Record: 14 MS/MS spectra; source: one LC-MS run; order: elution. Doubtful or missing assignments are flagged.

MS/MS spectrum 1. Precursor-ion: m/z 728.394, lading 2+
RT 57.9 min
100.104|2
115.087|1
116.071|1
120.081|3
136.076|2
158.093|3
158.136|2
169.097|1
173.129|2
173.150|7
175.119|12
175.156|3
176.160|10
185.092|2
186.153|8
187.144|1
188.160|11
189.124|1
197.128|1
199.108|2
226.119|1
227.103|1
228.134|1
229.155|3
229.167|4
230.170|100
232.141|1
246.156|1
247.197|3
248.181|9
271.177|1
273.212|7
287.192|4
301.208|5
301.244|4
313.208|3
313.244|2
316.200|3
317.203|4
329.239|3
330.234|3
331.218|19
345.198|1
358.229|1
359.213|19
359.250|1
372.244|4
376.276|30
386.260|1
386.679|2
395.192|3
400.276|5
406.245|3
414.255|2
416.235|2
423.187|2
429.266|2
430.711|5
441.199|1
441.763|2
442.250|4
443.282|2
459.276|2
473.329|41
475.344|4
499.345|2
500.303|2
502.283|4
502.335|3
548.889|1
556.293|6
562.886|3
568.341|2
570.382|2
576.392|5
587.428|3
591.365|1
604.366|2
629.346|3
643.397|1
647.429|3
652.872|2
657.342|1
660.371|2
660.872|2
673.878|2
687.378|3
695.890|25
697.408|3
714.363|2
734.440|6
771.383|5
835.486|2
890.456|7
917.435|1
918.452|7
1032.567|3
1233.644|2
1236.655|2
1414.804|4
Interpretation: [+229.1629]-EM[+15.9949]NTGGFPK[+229.1629] selected as M+1
Posterior probability: 99%
Other possibilities: -
Interpreted peaks:
376.276: y1
473.329: y2
734.440: y5
835.486: y6
359.213: b1
359.250: y1-NH3
1032.567: y8-CH4SO
442.250: b2-CH4SO
556.293: b3-CH4SO
657.342: b4-CH4SO
714.363: b5-CH4SO
771.383: b6-CH4SO
918.452: b7-CH4SO
331.218: a1
695.890: precursor-CH4SO^2
120.081: F immonium
230.170: intact tag

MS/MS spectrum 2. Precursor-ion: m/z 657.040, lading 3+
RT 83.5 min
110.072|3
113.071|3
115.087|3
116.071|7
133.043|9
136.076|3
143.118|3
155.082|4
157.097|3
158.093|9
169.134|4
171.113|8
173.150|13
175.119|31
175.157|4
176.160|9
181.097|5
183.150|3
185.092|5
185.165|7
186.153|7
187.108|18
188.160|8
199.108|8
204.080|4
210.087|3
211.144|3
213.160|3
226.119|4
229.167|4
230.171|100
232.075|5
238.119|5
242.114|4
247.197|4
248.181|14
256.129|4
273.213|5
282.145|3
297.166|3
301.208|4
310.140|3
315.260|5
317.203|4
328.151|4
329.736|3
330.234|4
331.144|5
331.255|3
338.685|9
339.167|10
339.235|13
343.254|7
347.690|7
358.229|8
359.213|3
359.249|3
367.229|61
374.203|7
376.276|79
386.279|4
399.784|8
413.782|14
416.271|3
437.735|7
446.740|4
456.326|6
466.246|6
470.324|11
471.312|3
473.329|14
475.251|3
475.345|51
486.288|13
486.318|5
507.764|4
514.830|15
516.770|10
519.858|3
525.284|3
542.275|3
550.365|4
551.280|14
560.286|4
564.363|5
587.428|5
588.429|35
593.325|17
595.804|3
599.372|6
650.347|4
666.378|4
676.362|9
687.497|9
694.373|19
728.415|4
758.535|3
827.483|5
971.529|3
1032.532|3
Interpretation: [+229.1629]-HPETPTGTC[+57.0215]AVLVK[+229.1629] selected as M+1
Posterior probability: 99%
Other possibilities: -
Interpreted peaks:
376.276: y1
475.345: y2
588.429: y3
687.497: y4
758.535: y5
367.229: b1
593.325: b3
297.166: b3^2
694.373: b4
347.690: b4^2
446.740: b6^2
475.251: b7^2
359.249: y1-NH3
676.362: b4-H2O
338.685: b4-H2O^2
437.735: b6-H2O^2
466.246: b7-H2O^2
1032.532: b8-H2O
516.770: b8-H2O^2
339.235: a1
666.378: a4
238.119: internal PTG-H2O
256.129: internal PTG
310.140: internal PET-H2O
328.151: internal PET
331.144: internal C[+57.0215]AV
110.072: H immonium
133.043: C(cam) immonium
230.171: intact tag

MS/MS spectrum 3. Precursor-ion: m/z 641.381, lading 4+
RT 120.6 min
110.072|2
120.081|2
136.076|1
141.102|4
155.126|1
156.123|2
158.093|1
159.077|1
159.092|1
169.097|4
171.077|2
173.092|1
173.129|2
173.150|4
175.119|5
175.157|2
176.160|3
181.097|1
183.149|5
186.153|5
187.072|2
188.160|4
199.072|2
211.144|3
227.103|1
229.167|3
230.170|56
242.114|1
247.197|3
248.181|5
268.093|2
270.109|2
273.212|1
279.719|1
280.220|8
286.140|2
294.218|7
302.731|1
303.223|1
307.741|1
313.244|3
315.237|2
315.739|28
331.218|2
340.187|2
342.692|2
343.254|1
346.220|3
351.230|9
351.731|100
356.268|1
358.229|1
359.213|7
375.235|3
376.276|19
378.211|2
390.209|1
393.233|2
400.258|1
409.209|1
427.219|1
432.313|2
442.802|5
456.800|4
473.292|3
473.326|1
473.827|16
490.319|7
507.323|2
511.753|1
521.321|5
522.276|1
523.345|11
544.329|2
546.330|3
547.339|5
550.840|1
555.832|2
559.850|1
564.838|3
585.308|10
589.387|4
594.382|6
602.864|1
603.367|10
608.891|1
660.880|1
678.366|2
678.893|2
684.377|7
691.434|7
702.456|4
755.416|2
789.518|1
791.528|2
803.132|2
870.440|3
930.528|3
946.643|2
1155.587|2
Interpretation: [+229.1629]-K[+229.1629]DPLESIDSGDK[+229.1629]VNK[+229.1629] selected as M+1
Posterior probability: 99%
Other possibilities: -
Interpreted peaks:
376.276: y1
490.319: y2
589.387: y3
946.643: y4
473.827: y4^2
559.850: y6^2
603.367: y7^2
660.880: y8^2
930.528: y13^2
294.218: b1^2
702.456: b2
351.731: b2^2
400.258: b3^2
456.800: b4^2
521.321: b5^2
564.838: b6^2
678.893: b8^2
473.292: y2-NH3
550.840: y6-H2O^2
555.832: b6-H2O^2
340.187: internal PLE
427.219: internal PLES
230.170: intact tag

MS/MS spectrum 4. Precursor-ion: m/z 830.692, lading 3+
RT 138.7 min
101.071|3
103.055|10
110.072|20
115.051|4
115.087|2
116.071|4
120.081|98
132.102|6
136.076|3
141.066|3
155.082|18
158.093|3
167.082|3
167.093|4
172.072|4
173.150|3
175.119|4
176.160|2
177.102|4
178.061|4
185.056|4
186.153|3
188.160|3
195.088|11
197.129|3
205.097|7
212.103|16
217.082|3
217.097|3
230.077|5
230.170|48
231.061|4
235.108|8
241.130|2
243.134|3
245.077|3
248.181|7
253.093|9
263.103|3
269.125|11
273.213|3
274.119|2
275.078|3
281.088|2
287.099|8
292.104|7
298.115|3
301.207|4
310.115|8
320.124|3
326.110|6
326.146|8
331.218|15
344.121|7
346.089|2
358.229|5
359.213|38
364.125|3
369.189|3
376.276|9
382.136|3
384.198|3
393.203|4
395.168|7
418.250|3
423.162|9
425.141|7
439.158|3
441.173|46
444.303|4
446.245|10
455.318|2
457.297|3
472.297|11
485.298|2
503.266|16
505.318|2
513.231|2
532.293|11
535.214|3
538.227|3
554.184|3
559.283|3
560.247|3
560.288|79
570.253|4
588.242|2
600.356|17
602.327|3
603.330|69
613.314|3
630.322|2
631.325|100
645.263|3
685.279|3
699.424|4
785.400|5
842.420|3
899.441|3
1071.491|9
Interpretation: [+229.1629]-ESGGAPGGGGDFGADDDLDGHDEL selected as M+1
Posterior probability: 99%
Other possibilities: -
Interpreted peaks:
132.102: y1
513.231: y4
570.253: y5
685.279: y6
359.213: b1
446.245: b2
503.266: b3
560.288: b4
631.325: b5
785.400: b7
842.420: b8
899.441: b9
1071.491: b11
243.134: y2-H2O
613.314: b5-H2O
331.218: a1
418.250: a2
532.293: a4
603.330: a5
115.051: internal GG
155.082: internal PG
167.093: internal GH-CO
172.072: internal GGG
177.102: internal FG-CO
195.088: internal GH
205.097: internal FG
212.103: internal PGG
217.082: internal DE-CO
230.077: internal GGD
231.061: internal DD
235.108: internal DF-CO
245.077: internal DE
253.093: internal HD
263.103: internal DF
269.125: internal PGGG
287.099: internal GGGD
310.115: internal DGH
320.124: internal GDF
326.146: internal PGGGG
346.089: internal DDD
364.125: internal HDE-H2O
382.136: internal HDE
425.141: internal DGHD
439.158: internal GHDE
441.173: internal PGGGGD
110.072: H immonium
120.081: F immonium
230.170: intact tag

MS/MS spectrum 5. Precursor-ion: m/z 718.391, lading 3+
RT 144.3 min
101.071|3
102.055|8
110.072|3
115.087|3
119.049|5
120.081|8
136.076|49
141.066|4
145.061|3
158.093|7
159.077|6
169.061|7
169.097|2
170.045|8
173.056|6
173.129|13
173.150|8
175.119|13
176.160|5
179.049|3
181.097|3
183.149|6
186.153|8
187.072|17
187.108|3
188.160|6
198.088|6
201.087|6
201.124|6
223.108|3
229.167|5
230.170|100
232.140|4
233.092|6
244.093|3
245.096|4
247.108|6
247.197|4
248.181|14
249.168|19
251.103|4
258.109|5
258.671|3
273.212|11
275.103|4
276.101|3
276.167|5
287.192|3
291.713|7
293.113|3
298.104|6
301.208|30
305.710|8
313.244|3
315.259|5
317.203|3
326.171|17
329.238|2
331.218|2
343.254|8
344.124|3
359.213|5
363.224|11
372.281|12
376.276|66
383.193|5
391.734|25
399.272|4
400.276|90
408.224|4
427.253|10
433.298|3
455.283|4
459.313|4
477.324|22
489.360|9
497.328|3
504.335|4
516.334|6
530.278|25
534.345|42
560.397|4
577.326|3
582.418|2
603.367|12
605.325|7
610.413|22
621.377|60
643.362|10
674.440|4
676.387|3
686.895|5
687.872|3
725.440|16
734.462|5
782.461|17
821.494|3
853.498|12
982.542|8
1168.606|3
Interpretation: [+229.1629]-AVPIDGAEGEYSISGTK[+229.1629] selected as M+1
Posterior probability: 99%
Other possibilities: -
Interpreted peaks:
376.276: y1
477.324: y2
534.345: y3
621.377: y4
734.462: y5
821.494: y6
301.208: b1
400.276: b2
497.328: b3
610.413: b4
725.440: b5
782.461: b6
853.498: b7
982.542: b8
1168.606: b10
459.313: y2-H2O
516.334: y3-H2O
258.671: y3-H2O^2
603.367: y4-H2O
273.212: a1
372.281: a2
582.418: a4
141.066: internal GT-H2O
145.061: internal SG
159.077: internal GT
169.061: internal EG-H2O
173.056: internal DG
173.129: internal SI-CO
187.072: internal EG
201.087: internal AE
201.124: internal SI
223.108: internal YS-CO
233.092: internal YS-H2O
244.093: internal DGA
251.103: internal YS
258.109: internal GAE
275.103: internal EY-H2O
293.113: internal EY
326.171: internal PID
383.193: internal PIDG
102.055: E immonium
136.076: Y immonium
230.170: intact tag

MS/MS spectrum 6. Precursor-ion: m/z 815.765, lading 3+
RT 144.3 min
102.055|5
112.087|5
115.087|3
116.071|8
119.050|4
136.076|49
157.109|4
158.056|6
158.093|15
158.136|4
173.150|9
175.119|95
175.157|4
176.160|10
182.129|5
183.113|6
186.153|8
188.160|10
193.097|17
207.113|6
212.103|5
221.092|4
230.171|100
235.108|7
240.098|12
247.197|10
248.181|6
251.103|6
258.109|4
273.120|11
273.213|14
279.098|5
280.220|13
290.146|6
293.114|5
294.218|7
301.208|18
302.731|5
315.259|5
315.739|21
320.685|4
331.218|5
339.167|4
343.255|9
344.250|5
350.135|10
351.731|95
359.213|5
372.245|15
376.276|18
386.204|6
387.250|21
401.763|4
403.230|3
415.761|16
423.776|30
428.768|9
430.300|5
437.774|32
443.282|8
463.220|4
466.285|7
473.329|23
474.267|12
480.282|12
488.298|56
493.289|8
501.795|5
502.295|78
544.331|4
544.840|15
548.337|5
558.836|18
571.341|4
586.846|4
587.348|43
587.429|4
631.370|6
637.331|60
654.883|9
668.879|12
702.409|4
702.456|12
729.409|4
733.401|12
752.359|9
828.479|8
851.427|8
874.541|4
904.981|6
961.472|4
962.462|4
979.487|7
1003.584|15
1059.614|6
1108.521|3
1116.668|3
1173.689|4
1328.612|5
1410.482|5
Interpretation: [+229.1629]-K[+229.1629]DATEIGYEQVDYAIDR selected as M+1
Posterior probability: 99%
Other possibilities: -
Interpreted peaks:
175.119: y1
290.146: y2
403.230: y3
474.267: y4
637.331: y5
752.359: y6
851.427: y7
979.487: y8
1108.521: y9
1328.612: y11
587.429: b1
294.218: b1^2
702.456: b2
351.731: b2^2
387.250: b3^2
874.541: b4
437.774: b4^2
1003.584: b5
502.295: b5^2
1116.668: b6
558.836: b6^2
1173.689: b7
587.348: b7^2
668.879: b8^2
733.401: b9^2
157.109: y1-H2O
158.093: y1-NH3
273.120: y2-NH3
386.204: y3-NH3
961.472: y8-H2O
962.462: y8-NH3
428.768: b4-H2O^2
493.289: b5-H2O^2
193.097: internal GY-CO
207.113: internal YA-CO
221.092: internal GY
235.108: internal YA
240.098: internal EQ-H2O
251.103: internal DY-CO
258.109: internal EQ
279.098: internal DY
293.114: internal YE
350.135: internal GYE
463.220: internal EIGY
102.055: E immonium
112.087: R-NH3 immonium
136.076: Y immonium
230.171: intact tag

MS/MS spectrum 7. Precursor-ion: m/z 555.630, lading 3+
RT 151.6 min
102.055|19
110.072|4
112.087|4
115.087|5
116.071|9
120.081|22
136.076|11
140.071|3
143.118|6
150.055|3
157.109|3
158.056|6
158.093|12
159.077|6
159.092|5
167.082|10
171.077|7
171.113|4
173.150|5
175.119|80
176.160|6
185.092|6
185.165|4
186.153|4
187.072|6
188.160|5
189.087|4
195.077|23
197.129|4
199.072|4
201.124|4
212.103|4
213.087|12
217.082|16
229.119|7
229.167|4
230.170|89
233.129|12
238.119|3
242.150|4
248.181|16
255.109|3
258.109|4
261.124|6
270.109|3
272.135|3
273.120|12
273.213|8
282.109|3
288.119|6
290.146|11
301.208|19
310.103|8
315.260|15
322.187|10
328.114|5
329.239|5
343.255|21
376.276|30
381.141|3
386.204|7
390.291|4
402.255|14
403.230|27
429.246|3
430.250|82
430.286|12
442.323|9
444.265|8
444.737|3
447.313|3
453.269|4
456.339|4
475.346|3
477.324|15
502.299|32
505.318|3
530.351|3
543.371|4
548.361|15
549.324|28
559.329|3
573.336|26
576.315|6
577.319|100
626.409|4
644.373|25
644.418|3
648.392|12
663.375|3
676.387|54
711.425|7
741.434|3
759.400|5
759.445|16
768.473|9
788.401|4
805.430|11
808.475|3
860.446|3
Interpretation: [+229.1629]-AEFVETDAAVLDR
Posterior probability: 99%
Other possibilities: -
Interpreted peaks:
175.119: y1
290.146: y2
403.230: y3
502.299: y4
573.336: y5
644.373: y6
759.400: y7
860.446: y8
301.208: b1
430.250: b2
577.319: b3
676.387: b4
805.430: b5
157.109: y1-H2O
158.093: y1-NH3
272.135: y2-H2O
273.120: y2-NH3
386.204: y3-NH3
273.213: a1
402.255: a2
549.324: a3
648.392: a4
143.118: internal AV-CO
159.077: internal DA-CO
171.113: internal AV
187.072: internal DA
189.087: internal TD-CO
199.072: internal TD-H2O
201.124: internal VE-CO
217.082: internal TD
229.119: internal VE
242.150: internal AAV
258.109: internal DAA
270.109: internal TDA-H2O
288.119: internal TDA
102.055: E immonium
112.087: R-NH3 immonium
120.081: F immonium
230.170: intact tag

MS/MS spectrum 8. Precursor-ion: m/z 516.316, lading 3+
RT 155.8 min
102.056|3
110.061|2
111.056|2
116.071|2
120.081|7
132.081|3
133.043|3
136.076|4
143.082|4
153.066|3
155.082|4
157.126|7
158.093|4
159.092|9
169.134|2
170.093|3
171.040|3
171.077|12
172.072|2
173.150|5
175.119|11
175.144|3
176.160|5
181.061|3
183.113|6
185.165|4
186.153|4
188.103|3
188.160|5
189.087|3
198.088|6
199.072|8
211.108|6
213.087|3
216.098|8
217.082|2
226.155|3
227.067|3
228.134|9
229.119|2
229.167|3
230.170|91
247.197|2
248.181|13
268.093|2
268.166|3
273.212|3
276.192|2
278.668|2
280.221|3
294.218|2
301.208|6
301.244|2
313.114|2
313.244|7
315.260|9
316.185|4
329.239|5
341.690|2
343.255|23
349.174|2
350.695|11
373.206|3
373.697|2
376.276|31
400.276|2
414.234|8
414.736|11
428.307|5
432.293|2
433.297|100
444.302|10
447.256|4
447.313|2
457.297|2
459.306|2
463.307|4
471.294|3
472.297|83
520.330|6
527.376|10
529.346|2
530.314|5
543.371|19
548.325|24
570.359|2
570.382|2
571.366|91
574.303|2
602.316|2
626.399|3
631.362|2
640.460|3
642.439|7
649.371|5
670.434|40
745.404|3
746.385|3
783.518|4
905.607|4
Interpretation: [+229.1629]-LEVVLNTDGK[+229.1629] selected as M+1
Posterior probability: 99%
Other possibilities: -
Interpreted peaks:
376.276: y1
433.297: y2
548.325: y3
649.371: y4
343.255: b1
472.297: b2
571.366: b3
670.434: b4
783.518: b5
530.314: y3-H2O
631.362: y4-H2O
316.185: y4-H2O^2
745.404: y5-H2O
746.385: y5-NH3
373.206: y5-H2O^2
373.697: y5-NH3^2
315.260: a1
444.302: a2
543.371: a3
642.439: a4
188.103: internal NT-CO
189.087: internal TD-CO
198.088: internal NT-H2O
199.072: internal TD-H2O
211.108: internal EV-H2O
216.098: internal NT
217.082: internal TD
228.134: internal LN
229.119: internal EV
102.056: E immonium
230.170: intact tag

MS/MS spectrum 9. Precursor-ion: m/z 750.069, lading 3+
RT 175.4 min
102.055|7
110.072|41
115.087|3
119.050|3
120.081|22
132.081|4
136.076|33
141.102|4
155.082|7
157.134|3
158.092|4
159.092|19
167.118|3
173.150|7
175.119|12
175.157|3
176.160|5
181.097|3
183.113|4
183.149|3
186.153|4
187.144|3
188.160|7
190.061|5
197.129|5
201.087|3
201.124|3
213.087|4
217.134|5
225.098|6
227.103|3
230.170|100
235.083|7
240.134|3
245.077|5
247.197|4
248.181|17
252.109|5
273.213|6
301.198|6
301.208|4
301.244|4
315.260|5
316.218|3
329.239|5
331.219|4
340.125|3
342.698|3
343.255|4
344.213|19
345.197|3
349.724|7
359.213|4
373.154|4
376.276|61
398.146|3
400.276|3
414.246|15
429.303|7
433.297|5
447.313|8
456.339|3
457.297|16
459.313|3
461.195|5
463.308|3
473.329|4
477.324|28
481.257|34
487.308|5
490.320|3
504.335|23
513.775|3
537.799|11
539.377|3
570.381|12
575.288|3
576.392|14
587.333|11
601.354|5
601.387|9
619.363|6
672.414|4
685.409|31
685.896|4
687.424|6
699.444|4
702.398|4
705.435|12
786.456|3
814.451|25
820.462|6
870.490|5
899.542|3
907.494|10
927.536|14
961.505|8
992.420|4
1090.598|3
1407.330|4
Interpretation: [+229.1629]-ETDC[+57.0215]DAAVLFVPPPGAK[+229.1629] selected as M+3
Posterior probability: 90%
Other possibilities: -
Interpreted peaks:
376.276: y1
447.313: y2
504.335: y3
601.387: y4
301.198: y4^2
349.724: y5^2
359.213: b1
575.288: b3
992.420: b7
429.303: y2-H2O
487.308: y3-NH3
331.219: a1
102.055: E immonium
120.081: F immonium
230.170: intact tag

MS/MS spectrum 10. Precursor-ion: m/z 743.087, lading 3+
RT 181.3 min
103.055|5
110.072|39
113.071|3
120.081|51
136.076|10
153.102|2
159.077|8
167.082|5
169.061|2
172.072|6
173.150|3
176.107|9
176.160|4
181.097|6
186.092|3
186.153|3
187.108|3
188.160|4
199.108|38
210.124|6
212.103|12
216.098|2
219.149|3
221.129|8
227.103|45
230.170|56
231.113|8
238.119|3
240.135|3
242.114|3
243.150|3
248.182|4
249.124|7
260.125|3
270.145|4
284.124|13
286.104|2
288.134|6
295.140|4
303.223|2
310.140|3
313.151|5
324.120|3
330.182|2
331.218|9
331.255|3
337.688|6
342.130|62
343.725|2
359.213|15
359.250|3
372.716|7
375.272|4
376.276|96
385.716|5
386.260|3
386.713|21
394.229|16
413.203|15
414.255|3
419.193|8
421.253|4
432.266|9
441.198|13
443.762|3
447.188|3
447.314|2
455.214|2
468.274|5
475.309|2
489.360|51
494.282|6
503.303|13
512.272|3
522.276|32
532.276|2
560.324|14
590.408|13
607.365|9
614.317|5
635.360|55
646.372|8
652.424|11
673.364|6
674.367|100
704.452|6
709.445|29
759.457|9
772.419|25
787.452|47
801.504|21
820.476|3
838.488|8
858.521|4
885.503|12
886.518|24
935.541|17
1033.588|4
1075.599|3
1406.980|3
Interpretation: [+229.1629]-EYLHIPEDVVPNTLK[+229.1629] selected as M+2
Posterior probability: 85%
Other possibilities: -
Interpreted peaks:
376.276: y1
489.360: y2
590.408: y3
704.452: y4
801.504: y5
359.213: b1
522.276: b2
635.360: b3
772.419: b4
386.713: b4^2
885.503: b5
359.250: y1-NH3
343.725: y4-H2O^2
331.218: a1
494.282: a2
607.365: a3
295.140: internal PNT-H2O
313.151: internal PNT
324.120: internal PED-H2O
342.130: internal PED
441.198: internal PEDV
455.214: internal IPED
110.072: H immonium
136.076: Y immonium
230.170: intact tag

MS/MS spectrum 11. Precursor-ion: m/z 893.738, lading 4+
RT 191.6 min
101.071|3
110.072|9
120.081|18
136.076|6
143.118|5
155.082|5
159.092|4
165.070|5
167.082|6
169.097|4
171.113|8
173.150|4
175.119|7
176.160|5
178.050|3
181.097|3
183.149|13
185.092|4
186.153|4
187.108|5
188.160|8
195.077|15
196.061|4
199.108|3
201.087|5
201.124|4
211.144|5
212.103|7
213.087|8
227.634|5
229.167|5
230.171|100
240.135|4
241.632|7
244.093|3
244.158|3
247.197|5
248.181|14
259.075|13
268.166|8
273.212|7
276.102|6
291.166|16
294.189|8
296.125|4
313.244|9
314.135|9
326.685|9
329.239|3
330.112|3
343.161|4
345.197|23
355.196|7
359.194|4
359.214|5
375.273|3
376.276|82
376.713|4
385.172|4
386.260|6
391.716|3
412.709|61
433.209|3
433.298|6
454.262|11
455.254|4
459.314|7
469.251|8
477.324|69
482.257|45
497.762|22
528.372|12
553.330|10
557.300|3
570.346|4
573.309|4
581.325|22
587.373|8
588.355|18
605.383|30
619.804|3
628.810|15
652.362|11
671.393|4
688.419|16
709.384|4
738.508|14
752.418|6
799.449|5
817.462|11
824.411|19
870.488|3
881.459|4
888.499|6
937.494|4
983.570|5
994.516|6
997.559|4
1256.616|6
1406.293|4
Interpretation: [+229.1629]-DHVAGDLGFDPLGLK[+229.1629]PTDAAGLAEM[+15.9949]QTK[+229.1629] selected as M+1
Posterior probability: 99%
Other possibilities: -
Interpreted peaks:
376.276: y1
477.324: y2
605.383: y3
752.418: y4
376.713: y4^2
881.459: y5
345.197: b1
482.257: b2
241.632: b2^2
581.325: b3
291.166: b3^2
652.362: b4
326.685: b4^2
709.384: b5
355.196: b5^2
824.411: b6
412.709: b6^2
937.494: b7
469.251: b7^2
994.516: b8
497.762: b8^2
1256.616: b10
628.810: b10^2
997.559: b15^2
459.314: y2-H2O
587.373: y3-H2O
588.355: y3-NH3
294.189: y3-H2O^2
688.419: y4-CH4SO
817.462: y5-CH4SO
888.499: y6-CH4SO
619.804: b10-H2O^2
454.262: a2
553.330: a3
143.118: internal VA-CO
171.113: internal VA
181.097: internal PT-H2O
183.149: internal PL-CO
185.092: internal DP-CO
199.108: internal PT
201.087: internal AE
211.144: internal PL
213.087: internal DP
244.093: internal AGD
268.166: internal PLG
276.102: internal M[+15.9949]Q
296.125: internal PTD-H2O
314.135: internal PTD
343.161: internal VAGD
385.172: internal PTDA
433.209: internal DLGF
528.372: internal GLK[+229.1629]
671.393: internal K[+229.1629]PTD
738.508: internal PLGLK[+229.1629]
101.071: Q immonium
110.072: H immonium
120.081: F immonium
230.171: intact tag

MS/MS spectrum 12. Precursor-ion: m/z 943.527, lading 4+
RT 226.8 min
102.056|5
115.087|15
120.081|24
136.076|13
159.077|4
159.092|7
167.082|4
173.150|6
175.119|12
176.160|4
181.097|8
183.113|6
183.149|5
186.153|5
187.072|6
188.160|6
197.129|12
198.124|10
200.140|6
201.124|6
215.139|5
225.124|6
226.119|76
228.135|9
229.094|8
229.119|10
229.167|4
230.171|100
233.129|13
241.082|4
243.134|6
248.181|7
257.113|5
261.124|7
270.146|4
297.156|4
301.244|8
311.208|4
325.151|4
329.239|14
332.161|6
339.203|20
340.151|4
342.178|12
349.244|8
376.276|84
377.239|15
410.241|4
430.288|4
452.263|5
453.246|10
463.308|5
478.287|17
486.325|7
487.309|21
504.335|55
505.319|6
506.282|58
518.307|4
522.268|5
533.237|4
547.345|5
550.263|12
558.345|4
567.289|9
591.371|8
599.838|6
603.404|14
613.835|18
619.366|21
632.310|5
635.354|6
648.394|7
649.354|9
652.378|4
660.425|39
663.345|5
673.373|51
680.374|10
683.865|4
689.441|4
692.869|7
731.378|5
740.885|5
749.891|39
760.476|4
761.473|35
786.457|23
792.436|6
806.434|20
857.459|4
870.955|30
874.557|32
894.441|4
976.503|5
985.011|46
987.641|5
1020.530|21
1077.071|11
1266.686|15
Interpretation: [+229.1629]-VTGADIPM[+15.9949]PYASNLEIDALPQINNIITGVQK[+229.1629] selected as M+1
Posterior probability: 70%
Other possibilities: [+229.1629]-VTGADIPM[+15.9949]PYASN[+0.9840]LEIDALPQINNIITGVQK[+229.1629] (5%)
The extra dalton could be deamidation or an isotope peak.
Interpreted peaks for the leading candidate:
376.276: y1
504.335: y2
603.404: y3
660.425: y4
761.473: y5
874.557: y6
987.641: y7
329.239: b1
430.288: b2
487.309: b3
558.345: b4
673.373: b5
786.457: b6
486.325: y2-H2O
301.244: a1
332.161: internal PYA
339.203: internal LPQ
342.178: internal INN
410.241: internal ALPQ
453.246: internal PQIN
533.237: internal PYASN
567.289: internal PQINN
680.374: internal PQINNI
102.056: E immonium
136.076: Y immonium
230.171: intact tag

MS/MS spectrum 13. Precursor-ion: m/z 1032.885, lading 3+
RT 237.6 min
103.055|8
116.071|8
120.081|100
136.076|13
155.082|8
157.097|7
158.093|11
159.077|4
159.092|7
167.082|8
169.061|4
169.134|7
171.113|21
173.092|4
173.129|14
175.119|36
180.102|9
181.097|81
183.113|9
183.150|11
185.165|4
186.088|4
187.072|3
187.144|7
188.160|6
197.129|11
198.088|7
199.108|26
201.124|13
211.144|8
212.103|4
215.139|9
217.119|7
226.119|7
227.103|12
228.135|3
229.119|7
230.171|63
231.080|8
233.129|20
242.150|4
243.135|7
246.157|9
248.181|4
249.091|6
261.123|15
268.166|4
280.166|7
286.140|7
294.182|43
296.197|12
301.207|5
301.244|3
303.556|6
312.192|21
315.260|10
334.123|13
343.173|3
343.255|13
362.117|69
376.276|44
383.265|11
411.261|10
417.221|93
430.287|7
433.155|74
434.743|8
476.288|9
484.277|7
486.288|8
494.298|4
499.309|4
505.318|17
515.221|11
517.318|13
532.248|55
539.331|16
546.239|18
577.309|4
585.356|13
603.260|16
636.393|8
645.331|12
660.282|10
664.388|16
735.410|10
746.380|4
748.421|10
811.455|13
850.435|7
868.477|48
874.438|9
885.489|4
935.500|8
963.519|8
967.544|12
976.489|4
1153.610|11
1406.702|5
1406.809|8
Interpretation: [+229.1629]-LSSFFGVEGIPTLVTVDGATGATIN[+0.9840]GNAR selected as M+2
Posterior probability: 90%
Other possibilities: -
Interpreted peaks:
175.119: y1
246.157: y2
417.221: y4
532.248: y5
645.331: y6
746.380: y7
874.438: y9
343.255: b1
430.287: b2
517.318: b3
664.388: b4
811.455: b5
868.477: b6
967.544: b7
1153.610: b9
158.093: y1-NH3
343.173: y3-NH3
515.221: y5-NH3
499.309: b3-H2O
315.260: a1
636.393: a4
268.166: internal GIP
286.140: internal GVE
294.182: internal IPT-H2O
312.192: internal IPT
411.261: internal PTLV
120.081: F immonium
230.171: intact tag

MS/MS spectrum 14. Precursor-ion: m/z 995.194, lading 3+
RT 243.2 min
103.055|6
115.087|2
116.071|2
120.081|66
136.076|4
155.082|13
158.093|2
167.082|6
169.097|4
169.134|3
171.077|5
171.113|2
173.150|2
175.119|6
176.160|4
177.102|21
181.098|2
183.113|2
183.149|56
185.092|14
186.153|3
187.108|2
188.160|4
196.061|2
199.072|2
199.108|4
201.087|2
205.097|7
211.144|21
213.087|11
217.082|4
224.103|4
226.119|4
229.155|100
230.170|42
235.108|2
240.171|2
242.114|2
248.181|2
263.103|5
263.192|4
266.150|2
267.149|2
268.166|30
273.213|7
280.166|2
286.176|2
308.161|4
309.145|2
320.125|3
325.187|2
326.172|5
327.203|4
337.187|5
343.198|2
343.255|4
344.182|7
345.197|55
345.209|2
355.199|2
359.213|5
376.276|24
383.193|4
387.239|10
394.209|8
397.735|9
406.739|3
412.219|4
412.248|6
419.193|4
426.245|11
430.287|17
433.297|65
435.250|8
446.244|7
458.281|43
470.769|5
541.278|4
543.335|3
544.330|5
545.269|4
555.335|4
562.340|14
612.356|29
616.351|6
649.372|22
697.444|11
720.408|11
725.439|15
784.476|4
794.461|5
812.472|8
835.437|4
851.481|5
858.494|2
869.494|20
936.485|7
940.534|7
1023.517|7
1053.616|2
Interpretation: [+229.1629]-DLPGISGPLGFFDPLGFSTDASEGK[+229.1629] selected as M+1
Posterior probability: 99%
Other possibilities: -
Interpreted peaks:
376.276: y1
433.297: y2
562.340: y3
649.372: y4
325.187: y4^2
720.408: y5
835.437: y6
936.485: y7
1023.517: y8
345.197: b1
458.281: b2
555.335: b3
612.356: b4
725.439: b5
812.472: b6
869.494: b7
544.330: y3-H2O
794.461: b6-H2O
851.481: b7-H2O
430.287: a2
697.444: a5
784.476: a6
155.082: internal PG
171.113: internal GI
177.102: internal GF-CO
183.149: internal LP-CO
185.092: internal DP-CO
199.072: internal TD-H2O
205.097: internal GF
211.144: internal LP
213.087: internal DP
217.082: internal TD
224.103: internal SGP-H2O
235.108: internal FS
242.114: internal SGP
263.103: internal FD
268.166: internal LPG
326.172: internal DPL
355.199: internal PGIS
383.193: internal DPLG
412.219: internal PGISG
120.081: F immonium
230.170: intact tag

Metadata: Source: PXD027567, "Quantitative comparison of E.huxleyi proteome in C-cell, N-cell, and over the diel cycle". Source organism: Emiliania huxleyi. Quantitative TMT proteomics of whole-cell Emiliania huxleyi proteome over a 24 hour light/dark cycle, and comparing calcifying C-cells with non-calcifying N-cells. The design samples time points across the diel cycle. The protease used was trypsin. For these measurements the instrument was Q Exactive HF and fragmentation was done by HCD.